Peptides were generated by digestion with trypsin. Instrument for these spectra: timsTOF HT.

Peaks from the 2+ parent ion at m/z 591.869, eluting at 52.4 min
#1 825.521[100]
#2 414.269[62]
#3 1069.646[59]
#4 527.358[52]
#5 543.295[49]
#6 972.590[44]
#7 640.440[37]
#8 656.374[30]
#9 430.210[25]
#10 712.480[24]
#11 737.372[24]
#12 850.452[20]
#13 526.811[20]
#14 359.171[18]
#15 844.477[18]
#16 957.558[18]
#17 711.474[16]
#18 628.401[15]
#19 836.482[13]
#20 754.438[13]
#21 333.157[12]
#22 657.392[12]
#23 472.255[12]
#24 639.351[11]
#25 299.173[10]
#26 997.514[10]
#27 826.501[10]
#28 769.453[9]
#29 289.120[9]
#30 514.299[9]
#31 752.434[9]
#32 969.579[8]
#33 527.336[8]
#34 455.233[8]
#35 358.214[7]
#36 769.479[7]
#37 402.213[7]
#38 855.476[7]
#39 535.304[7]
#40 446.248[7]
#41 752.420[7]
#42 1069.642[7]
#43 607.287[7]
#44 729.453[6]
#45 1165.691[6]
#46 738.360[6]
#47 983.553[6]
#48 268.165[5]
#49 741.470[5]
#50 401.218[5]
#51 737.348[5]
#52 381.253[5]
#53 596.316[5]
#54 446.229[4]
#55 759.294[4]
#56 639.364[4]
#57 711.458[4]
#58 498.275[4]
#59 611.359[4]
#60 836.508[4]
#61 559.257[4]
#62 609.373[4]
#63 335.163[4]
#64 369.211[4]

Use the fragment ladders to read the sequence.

For precursor m/z 591.869 and charge 2+: neutral mass 1181.723 Da.

Stepping through the y ions from the C-terminus, beginning from water plus a proton (19.018):
y ion 414.269: +395.251 = residues left unassigned
y ion 527.358: +113.089 = L/I
y ion 640.440: +113.082 = L/I
y ion 711.474: +71.034 = A
y ion 825.521: +114.047 = N
y ion 972.590: +147.069 = F
y ion 1069.642: +97.052 = P
Between the last y ion and the whole peptide (MH+): 113.09 = L/I

The b-ion series, read from the N-terminus, with a start of 1.007 (one proton):
b ion 358.214: +357.207 = residues left unassigned
b ion 472.255: +114.041 = N
b ion 543.295: +71.040 = A
b ion 656.374: +113.079 = L/I
b ion 769.453: +113.079 = L/I
MH+ minus water minus the last b ion: 395.27 = residues left unassigned

These singly charged ions give only part of the sequence: LPFNALL{395.251}. L is written for L/I.

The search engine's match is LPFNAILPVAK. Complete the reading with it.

395.251: PVAK, 395.253 by calculation
Peptide mass: 1181.717 Da (calculated).

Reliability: secure
Fragment matches:
825.52,y8
414.27,y4
527.36,y5
543.30,b5
972.59,y9
640.44,y6
656.37,b6
430.21,internal PFNA
526.81,y10-NH3^2+
359.17,internal PFN
711.47,y7
333.16,internal FNA
472.26,b4
639.35,b6-NH3
299.17,internal NAI
769.45,b7
752.43,b7-NH3
455.23,b4-NH3
358.21,b3
1069.64,y10
268.17,internal PVA
741.47,a7
381.25,internal LPVA